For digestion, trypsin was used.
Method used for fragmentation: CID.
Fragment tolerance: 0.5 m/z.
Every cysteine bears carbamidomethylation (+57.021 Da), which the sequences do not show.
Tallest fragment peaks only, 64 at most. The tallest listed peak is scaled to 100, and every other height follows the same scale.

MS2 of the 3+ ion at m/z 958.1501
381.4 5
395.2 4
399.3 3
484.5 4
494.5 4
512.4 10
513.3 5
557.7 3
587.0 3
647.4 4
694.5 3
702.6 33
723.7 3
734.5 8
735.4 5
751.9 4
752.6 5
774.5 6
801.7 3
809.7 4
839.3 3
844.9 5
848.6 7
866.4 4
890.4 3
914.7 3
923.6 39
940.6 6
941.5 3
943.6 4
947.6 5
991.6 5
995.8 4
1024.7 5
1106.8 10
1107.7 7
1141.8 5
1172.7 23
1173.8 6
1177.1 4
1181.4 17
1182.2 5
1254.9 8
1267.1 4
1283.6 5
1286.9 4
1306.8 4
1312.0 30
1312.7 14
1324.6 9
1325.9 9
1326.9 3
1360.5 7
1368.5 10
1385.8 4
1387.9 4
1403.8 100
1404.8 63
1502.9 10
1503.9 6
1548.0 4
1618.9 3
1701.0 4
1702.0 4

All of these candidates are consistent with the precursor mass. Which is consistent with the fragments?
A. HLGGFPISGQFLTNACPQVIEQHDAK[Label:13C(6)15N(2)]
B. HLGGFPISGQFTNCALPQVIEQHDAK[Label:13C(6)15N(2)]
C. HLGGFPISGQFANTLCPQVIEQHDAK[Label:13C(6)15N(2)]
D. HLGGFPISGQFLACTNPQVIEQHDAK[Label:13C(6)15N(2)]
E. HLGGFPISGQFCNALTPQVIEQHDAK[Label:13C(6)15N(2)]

D

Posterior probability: 99%
Marked peaks: {"b5": 512.4, "y10++": 587.0, "b14-H2O++": 734.5, "y13++": 774.5, "y8": 947.6, "b11": 1141.8, "y10": 1172.7, "y10 13C": 1173.8, "y21++": 1181.4, "y11": 1286.9, "y24++": 1312.0, "b24++": 1324.6, "b13": 1325.9, "b13 13C": 1326.9, "y25++": 1368.5, "y12": 1387.9, "y13": 1548.0, "y14": 1618.9, "b16": 1701.0, "b16 13C": 1702.0}